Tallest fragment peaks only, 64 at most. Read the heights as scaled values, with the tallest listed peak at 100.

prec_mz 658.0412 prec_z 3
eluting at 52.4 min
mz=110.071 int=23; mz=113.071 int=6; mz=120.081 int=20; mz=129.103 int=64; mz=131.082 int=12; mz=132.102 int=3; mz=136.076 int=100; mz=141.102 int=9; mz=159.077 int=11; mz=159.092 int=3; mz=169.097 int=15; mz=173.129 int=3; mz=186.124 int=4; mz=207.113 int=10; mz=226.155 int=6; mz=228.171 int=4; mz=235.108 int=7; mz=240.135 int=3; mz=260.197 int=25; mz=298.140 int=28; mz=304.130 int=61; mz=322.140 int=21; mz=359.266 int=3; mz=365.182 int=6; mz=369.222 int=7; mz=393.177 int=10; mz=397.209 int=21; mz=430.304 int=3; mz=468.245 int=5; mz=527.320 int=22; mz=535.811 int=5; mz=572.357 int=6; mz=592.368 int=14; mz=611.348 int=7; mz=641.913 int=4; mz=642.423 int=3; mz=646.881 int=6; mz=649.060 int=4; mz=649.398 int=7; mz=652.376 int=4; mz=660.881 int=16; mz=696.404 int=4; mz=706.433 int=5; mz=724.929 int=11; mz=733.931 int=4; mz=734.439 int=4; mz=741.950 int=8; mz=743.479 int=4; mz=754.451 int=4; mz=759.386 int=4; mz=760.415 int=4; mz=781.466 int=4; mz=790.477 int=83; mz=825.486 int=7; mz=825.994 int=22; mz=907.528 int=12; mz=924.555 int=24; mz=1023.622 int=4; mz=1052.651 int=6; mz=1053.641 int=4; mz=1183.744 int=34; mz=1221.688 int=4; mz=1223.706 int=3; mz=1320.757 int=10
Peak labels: imm. Y (136.08), y15++ (790.48), b3-H2O (304.13), y11 (1183.74), PAE internal (298.14), y2 (260.20), y16++ (825.99), b3 (322.14), PAEV internal (397.21), AP internal (169.10), a2 (131.08), y17++ (907.53), b2 (159.08), YA-CO internal (207.11), b4 (393.18), AP-CO internal (141.10), y14++ (741.95), YA internal (235.11), PK internal (226.16), a4 (365.18), y13++ (706.43), y15-H2O++ (781.47), VK internal (228.17), y12++ (641.91), APA internal (240.14), y4 (430.30), y1 (132.10), y3 (359.27)
Leading candidate: GTYAPAEVPKSKALEAVKL, very strong
Formula: C90H150N22O27 | Intensity explained: 62% | Bonds covered: 11 of 18 | Protein match: Aldo-keto reductase family 1 member C2 (AKR1C2, P52895) | Taxon: Homo sapiens | Measured neutral mass: 1971.102 Da | Order not fixed by the main ion series: G1-T2, P9-E15

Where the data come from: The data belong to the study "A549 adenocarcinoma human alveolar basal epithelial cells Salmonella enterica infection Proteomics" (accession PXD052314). Species in the dataset: Escherichia coli and Homo sapiens. Recorded for this sample: strain: A549; material: cells. Sample preparation did not include digestion with a protease. Mass spectrometer: Orbitrap Exploris 480. Fragmentation method: HCD.